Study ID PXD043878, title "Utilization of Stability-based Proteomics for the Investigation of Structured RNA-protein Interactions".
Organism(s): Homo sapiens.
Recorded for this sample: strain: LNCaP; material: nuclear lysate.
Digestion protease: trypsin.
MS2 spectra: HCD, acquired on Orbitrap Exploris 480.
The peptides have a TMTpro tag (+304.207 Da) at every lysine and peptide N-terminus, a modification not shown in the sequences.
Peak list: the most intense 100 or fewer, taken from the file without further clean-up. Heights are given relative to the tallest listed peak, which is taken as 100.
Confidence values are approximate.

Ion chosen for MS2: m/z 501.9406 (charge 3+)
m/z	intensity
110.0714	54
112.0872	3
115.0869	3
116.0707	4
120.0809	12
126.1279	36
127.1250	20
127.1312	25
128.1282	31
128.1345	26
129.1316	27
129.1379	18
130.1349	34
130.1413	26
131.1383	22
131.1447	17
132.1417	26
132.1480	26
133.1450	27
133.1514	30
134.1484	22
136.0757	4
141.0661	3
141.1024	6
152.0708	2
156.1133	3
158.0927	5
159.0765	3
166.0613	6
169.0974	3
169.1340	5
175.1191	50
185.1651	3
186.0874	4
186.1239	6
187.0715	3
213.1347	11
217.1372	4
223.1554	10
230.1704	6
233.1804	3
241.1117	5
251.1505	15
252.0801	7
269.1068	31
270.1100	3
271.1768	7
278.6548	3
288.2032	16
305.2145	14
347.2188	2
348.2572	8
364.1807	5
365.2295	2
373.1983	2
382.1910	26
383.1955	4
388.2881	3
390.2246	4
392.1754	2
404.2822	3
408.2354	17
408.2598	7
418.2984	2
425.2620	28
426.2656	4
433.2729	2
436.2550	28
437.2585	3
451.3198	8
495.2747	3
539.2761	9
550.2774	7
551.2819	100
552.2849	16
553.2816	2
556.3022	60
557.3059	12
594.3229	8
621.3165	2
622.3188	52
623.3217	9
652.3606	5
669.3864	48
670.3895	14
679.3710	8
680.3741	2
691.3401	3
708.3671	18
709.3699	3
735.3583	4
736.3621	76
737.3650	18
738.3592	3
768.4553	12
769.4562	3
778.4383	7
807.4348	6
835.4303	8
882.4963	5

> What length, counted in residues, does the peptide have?
Length: 10 residues.

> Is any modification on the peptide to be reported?
Modifications to report: none.

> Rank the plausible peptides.
MDANVLMHLR (confident)

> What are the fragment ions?
551.2819,b2+
736.3621,b4+
556.3022,y4+
110.0714,imm. H
622.3188,b3+
175.1191,y1+
669.3864,y5+
126.1279,reporter ion
130.1349,reporter ion
128.1282,reporter ion
269.1068,int MH
133.1514,reporter ion
425.2620,y3+
436.2550,b1+
133.1450,reporter ion
129.1316,reporter ion
132.1417,reporter ion
132.1480,reporter ion
128.1345,reporter ion
130.1413,reporter ion
382.1910,int LMH
127.1312,reporter ion
131.1383,reporter ion
134.1484,reporter ion
127.1250,reporter ion
737.3650,b4+ 13C
129.1379,reporter ion
708.3671,a4+
408.2354,y3-NH3+
131.1447,reporter ion
552.2849,b2+ 13C
288.2032,y2+
251.1505,int HL
305.2145,intact tag
670.3895,y5+ 13C
557.3059,y4+ 13C
768.4553,y6+
213.1347,y3++
223.1554,int HL-CO
539.2761,y4-NH3+
623.3217,b3+ 13C
835.4303,b5+
594.3229,a3+
271.1768,y2-NH3+
408.2598,a1+
807.4348,a5+
158.0927,y1-NH3+
882.4963,y7+
652.3606,y5-NH3+
241.1117,int MH-CO
186.0874,int AN
426.2656,y3+ 13C
383.1955,int LMH 13C
709.3699,a4+ 13C
437.2585,b1+ 13C
769.4562,y6+ 13C
187.0715,int DA
495.2747,int LMHL
278.6548,y4++
112.0872,imm. R-NH3
159.0765,int DA-CO
270.1100,int MH 13C

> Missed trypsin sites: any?
Missed sites: 0.